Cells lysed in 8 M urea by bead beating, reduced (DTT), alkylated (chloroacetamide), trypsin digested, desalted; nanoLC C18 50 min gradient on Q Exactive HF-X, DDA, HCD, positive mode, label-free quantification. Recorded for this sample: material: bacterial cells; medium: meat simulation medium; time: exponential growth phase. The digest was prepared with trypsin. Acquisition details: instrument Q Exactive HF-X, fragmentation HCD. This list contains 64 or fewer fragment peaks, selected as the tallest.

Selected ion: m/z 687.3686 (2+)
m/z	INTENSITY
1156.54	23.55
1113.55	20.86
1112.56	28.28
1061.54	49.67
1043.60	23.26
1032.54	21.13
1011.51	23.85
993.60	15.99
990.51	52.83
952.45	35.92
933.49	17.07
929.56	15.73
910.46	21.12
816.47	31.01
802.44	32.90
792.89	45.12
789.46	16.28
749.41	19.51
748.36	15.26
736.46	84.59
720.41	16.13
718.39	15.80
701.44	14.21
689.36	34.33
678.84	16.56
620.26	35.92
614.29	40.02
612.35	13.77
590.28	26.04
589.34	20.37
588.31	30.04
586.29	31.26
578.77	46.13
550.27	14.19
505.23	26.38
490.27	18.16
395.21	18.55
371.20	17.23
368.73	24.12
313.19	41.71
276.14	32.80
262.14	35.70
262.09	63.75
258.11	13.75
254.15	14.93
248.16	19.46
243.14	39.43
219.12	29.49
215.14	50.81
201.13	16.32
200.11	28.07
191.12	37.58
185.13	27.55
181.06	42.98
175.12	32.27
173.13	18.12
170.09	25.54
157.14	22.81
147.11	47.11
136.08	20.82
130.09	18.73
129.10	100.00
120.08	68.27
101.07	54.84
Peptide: IAQAGMLVQDAEK (99%)
Mods: none
Molecular formula: C58H100N16O20S
Monoisotopic mass: 1372.7021 Da
Precursor mass error: +15.0 ppm
Explained intensity: 26%
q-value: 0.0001
Peaks accounted for:
- Imm-Q, 101.07
- y(1)-H2O, 129.10
- y(1)-NH3, 130.09
- y(1), 147.11
- a(2), 157.14
- b(2), 185.13
- b(3), 313.19
- y(5), 590.28
- y(6), 689.36
- y(7), 802.44
- y(9), 990.51
- y(10), 1061.54